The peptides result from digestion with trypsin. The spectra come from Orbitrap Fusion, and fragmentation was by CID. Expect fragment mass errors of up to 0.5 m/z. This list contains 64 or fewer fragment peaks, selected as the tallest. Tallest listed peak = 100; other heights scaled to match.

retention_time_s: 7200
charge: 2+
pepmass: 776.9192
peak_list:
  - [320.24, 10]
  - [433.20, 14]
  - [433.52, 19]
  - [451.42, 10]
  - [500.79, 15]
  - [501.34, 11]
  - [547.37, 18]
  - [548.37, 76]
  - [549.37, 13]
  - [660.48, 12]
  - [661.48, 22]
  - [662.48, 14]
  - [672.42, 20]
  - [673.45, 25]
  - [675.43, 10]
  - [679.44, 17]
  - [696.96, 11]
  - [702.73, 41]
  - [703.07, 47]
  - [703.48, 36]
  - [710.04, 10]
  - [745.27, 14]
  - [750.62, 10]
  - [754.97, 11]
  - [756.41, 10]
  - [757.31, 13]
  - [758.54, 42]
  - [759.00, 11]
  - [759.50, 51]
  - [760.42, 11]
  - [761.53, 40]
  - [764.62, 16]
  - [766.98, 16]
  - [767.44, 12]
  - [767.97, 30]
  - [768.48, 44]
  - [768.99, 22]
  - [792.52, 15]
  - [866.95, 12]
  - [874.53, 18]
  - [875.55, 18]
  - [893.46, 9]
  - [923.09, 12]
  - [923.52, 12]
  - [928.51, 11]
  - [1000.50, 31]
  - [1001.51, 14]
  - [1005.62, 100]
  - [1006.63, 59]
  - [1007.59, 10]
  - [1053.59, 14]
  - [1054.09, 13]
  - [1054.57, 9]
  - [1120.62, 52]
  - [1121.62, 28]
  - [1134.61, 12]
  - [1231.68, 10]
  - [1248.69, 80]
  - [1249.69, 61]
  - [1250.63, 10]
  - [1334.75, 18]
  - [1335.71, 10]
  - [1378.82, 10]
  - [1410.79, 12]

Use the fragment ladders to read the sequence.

For the precursor at m/z 776.9192 in charge state 2+, the neutral mass is 1551.824 Da.

y-ion series, C-terminus onward, starting at 19.018 (water plus a proton):
y 547.37: +528.35 = a gap of unknown composition
y 660.48: +113.11 = L/I
y 761.53: +101.05 = T
y 874.53: +113.00 = L/I
y 1005.62: +131.09 = M
y 1120.62: +115.00 = D
MH+ minus the last y ion: 432.21 = Q with the terminal +304.21

b ladder, read from the N-terminal end, beginning with a proton (1.007):
b1 433.20: +432.19 = Q with the terminal +304.21
b2 548.37: +115.17 = D
b3 679.44: +131.07 = M
b4 792.52: +113.08 = L/I
b5 893.46: +100.94 = T
b7 1134.61: +241.15 = a gap that may be L/I + Q (this step gives no order)
b9 1378.82: +244.21 = a gap that may be D + E, or F + P, or L/I + M, or M(+15.99) + P (this step gives no order)
What is left from the last b ion to MH+ less water: 156.00 = R

From b 1134.61, y 547.37 and the neutral mass: 128.14 = Q

Combined: [iTRAQ8plex]-QDMLTLQ<244.21>R. These steps give only the mass of each gap. I and L are not distinguished.

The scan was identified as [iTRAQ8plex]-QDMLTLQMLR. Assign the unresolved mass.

Gap 244.21 -> ML (244.125)
Total: 1551.842 Da calculated, 1551.824 Da from the precursor.

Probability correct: 0.99
Labelled peaks: 433.20 (b_1), 547.37 (y_4), 548.37 (b_2), 549.37 (b_2 M+1), 660.48 (y_5), 661.48 (b_3-H2O), 679.44 (b_3), 761.53 (y_6), 767.97 (parent-H2O++), 792.52 (b_4), 874.53 (y_7), 875.55 (b_5-H2O), 893.46 (b_5), 1005.62 (y_8), 1120.62 (y_9), 1121.62 (y_9 M+1), 1134.61 (b_7), 1248.69 (b_8-NH3), 1249.69 (b_8-NH3 M+1), 1378.82 (b_9)